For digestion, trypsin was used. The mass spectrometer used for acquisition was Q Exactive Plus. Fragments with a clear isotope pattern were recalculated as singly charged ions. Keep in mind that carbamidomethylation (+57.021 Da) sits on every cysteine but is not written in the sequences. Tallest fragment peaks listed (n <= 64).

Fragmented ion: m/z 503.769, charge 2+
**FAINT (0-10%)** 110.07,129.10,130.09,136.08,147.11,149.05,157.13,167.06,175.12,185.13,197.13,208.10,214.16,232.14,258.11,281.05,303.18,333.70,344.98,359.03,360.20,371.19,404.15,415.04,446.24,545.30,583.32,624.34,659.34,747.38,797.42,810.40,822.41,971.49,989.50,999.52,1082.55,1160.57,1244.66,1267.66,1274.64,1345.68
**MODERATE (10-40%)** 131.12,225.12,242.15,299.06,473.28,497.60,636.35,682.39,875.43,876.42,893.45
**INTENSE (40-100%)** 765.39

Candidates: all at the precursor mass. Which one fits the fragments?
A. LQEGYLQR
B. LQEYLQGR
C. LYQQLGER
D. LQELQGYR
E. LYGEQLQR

Answer: B

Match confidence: very strong
Peaks accounted for: y1+ +R (175.12), y2+ +G (232.14), y3+ +Q (360.20), y4+ +L (473.28), y5+ +Y (636.35), y6+ +E (765.39), y7+ +Q (893.45), b2+ +LQ (242.15), b3+ +E (371.19), y6-H2O+ (747.38), y7-H2O+ (875.43), y7-NH3+ (876.42), b2-NH3+ (225.12), a2+ (214.16), internal QE (258.11), immonium Y (136.08)